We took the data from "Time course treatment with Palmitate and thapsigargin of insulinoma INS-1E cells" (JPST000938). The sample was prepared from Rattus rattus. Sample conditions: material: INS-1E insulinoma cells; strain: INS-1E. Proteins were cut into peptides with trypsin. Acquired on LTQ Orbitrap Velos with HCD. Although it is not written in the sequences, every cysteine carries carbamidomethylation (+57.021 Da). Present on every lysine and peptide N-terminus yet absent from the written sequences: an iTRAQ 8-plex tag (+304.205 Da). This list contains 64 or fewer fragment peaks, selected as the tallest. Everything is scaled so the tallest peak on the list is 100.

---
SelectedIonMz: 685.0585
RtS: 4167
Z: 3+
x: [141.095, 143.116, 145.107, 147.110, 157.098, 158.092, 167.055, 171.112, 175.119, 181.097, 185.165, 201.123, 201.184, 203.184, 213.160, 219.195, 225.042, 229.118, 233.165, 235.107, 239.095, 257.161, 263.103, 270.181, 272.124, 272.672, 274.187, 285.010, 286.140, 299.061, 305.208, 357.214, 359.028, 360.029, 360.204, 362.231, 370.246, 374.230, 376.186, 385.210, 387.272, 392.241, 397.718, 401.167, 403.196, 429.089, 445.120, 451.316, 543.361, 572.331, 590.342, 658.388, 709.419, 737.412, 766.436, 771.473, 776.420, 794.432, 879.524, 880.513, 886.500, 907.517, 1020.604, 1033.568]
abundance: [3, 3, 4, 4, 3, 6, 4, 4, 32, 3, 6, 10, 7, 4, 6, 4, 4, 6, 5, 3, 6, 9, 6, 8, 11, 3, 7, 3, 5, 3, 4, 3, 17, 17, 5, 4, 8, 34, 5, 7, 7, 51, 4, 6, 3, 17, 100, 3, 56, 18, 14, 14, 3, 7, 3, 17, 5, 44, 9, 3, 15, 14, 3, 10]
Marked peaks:
- 175.119: y1
- 274.187: y2
- 387.272: y3
- 543.361: y5
- 658.388: y6
- 771.473: y7
- 886.500: y8
- 1033.568: y9
- 392.241: b1
- 590.342: b3
- 737.412: b4
- 794.432: b5
- 907.517: b6
- 1020.604: b7
- 158.092: y1-NH3
- 257.161: y2-NH3
- 370.246: y3-NH3
- 572.331: b3-H2O
- 776.420: b5-H2O
- 709.419: a4
- 766.436: a5
- 879.524: a6
- 143.116: int GL-CO
- 157.098: int GV
- 171.112: int GL
- 185.165: int VL-CO
- 201.123: int DI-CO
- 213.160: int VL
- 229.118: int DI
- 235.107: int FD-CO
- 263.103: int FD
- 270.181: int GVL
- 272.124: int DGV
- 286.140: int IDG
- 376.186: int LFD
- 385.210: int IDGV
- 401.167: int DIDG
- 403.196: int PTFG
- 305.208: cleaved tag
- 880.513: a6 iso1
Proposed peptide: SPTFGLLFDIDGVLVR, 99%
Modifications: only the fixed ones
Calculated monoisotopic mass: 2052.1562 Da
Precursor mass error: -1.2 ppm
Backbone bonds with an ion: 13 of 15
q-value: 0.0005
Protein: Haloacid dehalogenase like hydrolase domain containing 5 (Hdhd5, D3ZQB6)